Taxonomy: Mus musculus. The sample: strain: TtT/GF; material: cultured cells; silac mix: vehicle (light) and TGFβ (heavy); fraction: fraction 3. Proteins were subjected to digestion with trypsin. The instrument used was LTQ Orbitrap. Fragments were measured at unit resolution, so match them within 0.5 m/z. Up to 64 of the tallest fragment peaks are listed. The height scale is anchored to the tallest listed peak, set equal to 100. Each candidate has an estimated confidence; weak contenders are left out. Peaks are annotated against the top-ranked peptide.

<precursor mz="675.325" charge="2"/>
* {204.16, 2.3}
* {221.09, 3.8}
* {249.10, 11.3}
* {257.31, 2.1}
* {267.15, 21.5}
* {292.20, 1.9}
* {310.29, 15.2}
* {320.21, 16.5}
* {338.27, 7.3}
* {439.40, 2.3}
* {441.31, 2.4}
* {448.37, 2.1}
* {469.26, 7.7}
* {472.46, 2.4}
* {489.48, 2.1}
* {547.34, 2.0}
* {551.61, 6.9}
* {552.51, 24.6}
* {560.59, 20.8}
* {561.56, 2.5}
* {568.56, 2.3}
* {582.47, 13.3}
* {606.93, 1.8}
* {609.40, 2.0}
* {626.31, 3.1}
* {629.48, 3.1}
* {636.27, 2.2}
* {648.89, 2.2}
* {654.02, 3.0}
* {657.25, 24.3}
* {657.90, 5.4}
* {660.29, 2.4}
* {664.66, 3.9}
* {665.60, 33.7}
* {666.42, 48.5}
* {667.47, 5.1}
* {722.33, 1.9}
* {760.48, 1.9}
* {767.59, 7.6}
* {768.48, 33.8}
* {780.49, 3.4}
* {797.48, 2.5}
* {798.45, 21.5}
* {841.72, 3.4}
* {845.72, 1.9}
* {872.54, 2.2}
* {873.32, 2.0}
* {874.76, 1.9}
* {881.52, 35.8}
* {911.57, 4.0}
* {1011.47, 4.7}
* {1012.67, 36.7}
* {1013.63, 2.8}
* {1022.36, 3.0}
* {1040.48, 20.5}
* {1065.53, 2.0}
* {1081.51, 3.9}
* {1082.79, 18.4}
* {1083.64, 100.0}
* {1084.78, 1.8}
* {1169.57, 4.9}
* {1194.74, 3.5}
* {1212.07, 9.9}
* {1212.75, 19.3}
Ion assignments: y3 (439.40) | y4 (552.51) | y6 (768.48) | y7 (881.52) | y8 (1012.67) | y9 (1083.64) | y10 (1212.75) | b2 (267.15) | b3 (338.27) | b4 (469.26) | b5 (582.47) | b7 (798.45) | b8 (911.57) | b9 (1040.48) | b10 (1169.57) | y10-H2O (1194.74) | b2-H2O (249.10) | b3-H2O (320.21) | b7-H2O (780.49) | y2 or a3 (310.29) | prec-H2O²⁺ (666.42) | y8 iso1 (1013.63) | y9 iso1 (1084.78)
Hits:
1. HEAMITDLEER(+6.02) (high, 99%)
Modified residues: a heavy SILAC label on R11
Formula: C49[13C]6H90N16O21S
Calculated monoisotopic mass: 1348.6388 Da
Intensity explained: 68%
Bond coverage: 9 of 10
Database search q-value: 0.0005
Source protein: Myosin-9 (Myh9, Q8VDD5)
Location: 1025-1035
Order taken from the database: T6-D7